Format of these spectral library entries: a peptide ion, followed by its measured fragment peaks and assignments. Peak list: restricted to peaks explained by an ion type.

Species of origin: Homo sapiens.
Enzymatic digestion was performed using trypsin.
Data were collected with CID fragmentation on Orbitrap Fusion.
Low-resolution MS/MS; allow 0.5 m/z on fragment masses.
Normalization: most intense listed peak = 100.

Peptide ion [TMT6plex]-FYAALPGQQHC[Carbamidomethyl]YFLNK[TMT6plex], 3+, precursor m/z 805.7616
376.31 15 y1
490.33 46 y2
491.27 9 y2 isotope
540.33 9 b2
603.50 48 y3
604.42 11 y3 isotope
606.01 25 y7++
611.34 8 b3
672.00 31 b10++
680.38 7 y15+++
682.44 56 b4
683.38 15 b4 isotope
750.53 52 y4
795.49 100 b5
796.58 34 b5 isotope
810.96 9 y11++
833.67 36 b12++
867.49 7 y12++
902.92 9 y13++
907.12 53 b13++
913.59 74 y5
914.62 31 y5 isotope
949.55 10 b7
963.66 39 b14++
1020.38 21 y15++ or b15++
1073.58 58 y6
1074.60 22 y6 isotope
1077.60 10 b8
1205.67 21 b9
1206.66 18 b9 isotope
1210.71 26 y7
1211.70 14 y7 isotope
Match confidence: 99%

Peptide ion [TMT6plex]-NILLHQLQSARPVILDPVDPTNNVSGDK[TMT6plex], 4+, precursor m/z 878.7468
376.34 7 y1
491.20 3 y2
548.27 10 y3
549.41 3 y3 isotope
580.83 14 y9++
635.41 52 y4
636.38 19 y4 isotope
638.43 8 y10++
681.46 9 b16+++
734.42 9 y5
735.49 3 y5 isotope
736.66 12 y12++
785.06 22 b19+++ or y13-H2O++
848.43 6 y6
927.12 34 b23+++
960.19 100 b24+++
962.62 4 y7
963.75 4 b15++
989.29 13 b25+++
1021.36 24 b16++
1160.61 9 y9
1161.78 3 y9 isotope
1176.91 42 b19++
Match confidence: 99%

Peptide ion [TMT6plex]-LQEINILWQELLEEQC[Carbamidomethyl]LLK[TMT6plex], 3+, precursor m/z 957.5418
376.24 100 y1
377.25 12 y1 isotope
489.32 34 y2
602.46 22 y3
713.57 12 b4
749.24 87 b10++
762.43 36 y4
763.53 19 y4 isotope
805.72 54 b11++
861.86 20 b12++
890.58 18 y5
891.61 11 y5 isotope
926.81 12 b13++
940.58 37 b6
1019.47 15 y6
1020.66 12 y6 isotope
1053.71 26 b7
1148.73 16 y7
1192.01 40 b17++
1239.74 46 b8
1240.82 15 b8 isotope
1723.11 12 b12
1724.01 17 b12 isotope
Match confidence: 99%